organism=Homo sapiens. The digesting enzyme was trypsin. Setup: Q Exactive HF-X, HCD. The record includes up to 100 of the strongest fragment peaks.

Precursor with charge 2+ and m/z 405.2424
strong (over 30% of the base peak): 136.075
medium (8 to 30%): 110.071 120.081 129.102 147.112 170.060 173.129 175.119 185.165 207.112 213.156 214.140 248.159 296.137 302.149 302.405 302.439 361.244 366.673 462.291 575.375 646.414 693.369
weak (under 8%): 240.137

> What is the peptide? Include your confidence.
YALTLTK
Assignment confidence: very strong

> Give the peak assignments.
136.08	immonium Y
575.38	y5
207.11	a2
646.41	y6
129.10	y1-H2O
147.11	y1
361.24	y3
462.29	y4
248.16	y2

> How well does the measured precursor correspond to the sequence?
Computed m/z 405.2420, giving +1.0 ppm error.